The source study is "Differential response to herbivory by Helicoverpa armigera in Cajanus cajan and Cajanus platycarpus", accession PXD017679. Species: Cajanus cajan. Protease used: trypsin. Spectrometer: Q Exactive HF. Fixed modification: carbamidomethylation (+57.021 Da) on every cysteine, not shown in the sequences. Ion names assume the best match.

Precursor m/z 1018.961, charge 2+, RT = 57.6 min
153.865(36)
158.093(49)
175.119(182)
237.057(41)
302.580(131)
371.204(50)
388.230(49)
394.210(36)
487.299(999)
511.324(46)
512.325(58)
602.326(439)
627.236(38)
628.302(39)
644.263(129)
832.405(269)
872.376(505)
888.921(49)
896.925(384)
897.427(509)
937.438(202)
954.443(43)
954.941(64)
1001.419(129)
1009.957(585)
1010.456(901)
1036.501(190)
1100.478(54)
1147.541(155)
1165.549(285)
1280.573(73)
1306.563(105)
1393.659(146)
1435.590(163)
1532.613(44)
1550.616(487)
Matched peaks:
175.119,y1 +R
388.230,y4 +GGV
487.299,y5 +V
602.326,y6 +D
937.438,y9 +GYD
1036.501,y10 +V
1165.549,y11 +E
1280.573,y12 +D
1393.659,y13 +L
832.405,y15^2+ +NR
896.925,y16^2+ +E
954.443,y17^2+ +D
644.263,b5
872.376,b7 +LD
1001.419,b8 +E
1100.478,b9 +V
1435.590,b12 +GYD
1550.616,b13 +D
158.093,y1-17
371.204,y4-17
1147.541,y11-18
627.236,b5-17
1532.613,b13-18
1009.957,prec-18^2+
1010.456,prec-17^2+
897.427,y16^2+ isotope
954.941,y17^2+ isotope
What it could be:
- EDENRLDEVGYDDVGGVR - 99%
Mods: none | Calculated mass: 2035.9083 Da | Cleavages seen: 12 of 17 | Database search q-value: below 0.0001 | Precursor neutral mass: 2035.907 Da